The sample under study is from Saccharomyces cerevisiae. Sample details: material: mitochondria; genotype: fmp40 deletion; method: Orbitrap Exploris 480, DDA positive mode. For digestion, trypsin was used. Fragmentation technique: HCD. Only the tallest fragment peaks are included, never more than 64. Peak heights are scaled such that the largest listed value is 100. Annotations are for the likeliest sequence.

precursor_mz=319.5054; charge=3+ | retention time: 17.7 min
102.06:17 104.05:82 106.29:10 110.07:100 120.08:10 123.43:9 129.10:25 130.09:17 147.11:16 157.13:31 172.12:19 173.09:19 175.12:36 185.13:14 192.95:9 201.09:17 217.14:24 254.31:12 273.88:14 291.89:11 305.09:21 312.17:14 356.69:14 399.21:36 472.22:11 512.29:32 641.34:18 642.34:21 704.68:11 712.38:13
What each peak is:
175.12  y1 +R
312.17  y2 +H
399.21  y3 +S
512.29  y4 +L
641.34  y5 +E
712.38  y6 +A
356.69  y6(2+)
217.14  a2
157.13  int. LA-28
173.09  int. AE-28
185.13  int. LA
201.09  int. AE
102.06  imm E
104.05  imm M
110.07  imm H
Proposed sequence: MLAELSHR 99%
Mods: none; Chemical formula: C40H69N13O12S; Precursor error: +3.6 ppm; Share of listed intensity explained: 68%; Cleavages seen: 6 of 7; Source protein: ATP-dependent (S)-NAD(P)H-hydrate dehydratase (NNR2, P36059); Protein positions: 1-8; Measured neutral mass: 955.494 Da; Order taken from the database: M1-L2